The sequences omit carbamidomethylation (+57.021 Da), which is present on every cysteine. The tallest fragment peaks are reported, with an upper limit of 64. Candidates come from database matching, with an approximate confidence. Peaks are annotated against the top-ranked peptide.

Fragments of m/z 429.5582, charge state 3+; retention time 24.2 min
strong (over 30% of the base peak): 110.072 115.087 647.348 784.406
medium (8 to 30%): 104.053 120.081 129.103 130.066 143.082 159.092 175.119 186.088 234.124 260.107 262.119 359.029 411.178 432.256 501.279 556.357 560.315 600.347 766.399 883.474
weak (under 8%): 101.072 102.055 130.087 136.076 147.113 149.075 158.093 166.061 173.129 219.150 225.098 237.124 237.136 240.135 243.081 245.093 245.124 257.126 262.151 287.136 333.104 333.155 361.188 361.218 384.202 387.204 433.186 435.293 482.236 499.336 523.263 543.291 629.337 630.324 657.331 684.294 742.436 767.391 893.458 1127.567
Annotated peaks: 175.119 [y(1)+] | 262.151 [y(2)+] | 361.218 [y(3)+] | 432.256 [y(4)+] | 560.315 [y(5)+] | 647.348 [y(6)+] | 784.406 [y(7)+] | 883.474 [y(8)+] | 143.082 [b(2)+] | 257.126 [b(3)+] | 158.093 [y(1)-NH3+] | 245.124 [y(2)-NH3+] | 543.291 [y(5)-NH3+] | 629.337 [y(6)-H2O+] | 630.324 [y(6)-NH3+] | 766.399 [y(7)-H2O+] | 1127.567 [y(10)-NH3+] | 115.087 [a(2)+] | 186.088 [internal AN] | 225.098 [internal HS] | 234.124 [internal NF-CO] | 237.136 [internal VH] | 262.119 [internal NF] | 287.136 [internal SQA] | 333.155 [internal ANF] | 361.188 [internal NFV] | 384.202 [internal FVH] | 101.072 [imm. Q] | 110.072 [imm. H] | 120.081 [imm. F]
Rank 1: AANFVHSQAVSR, probability 99%
Theoretical neutral mass: 1285.6527 Da
Mass error: +0.0 ppm
Protein: Vacuolar proton pump subunit B (G4LWA8)
Species: Schistosoma mansoni
Residues whose order the peaks leave open: none

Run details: The sample is from Schistosoma mansoni. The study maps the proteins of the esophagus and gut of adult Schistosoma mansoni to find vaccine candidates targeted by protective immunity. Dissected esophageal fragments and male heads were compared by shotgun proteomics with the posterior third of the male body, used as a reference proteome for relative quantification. The sample: material: esophageal fragment; time: adult, 45 days after mouse infection. Peptides were generated by digestion with trypsin.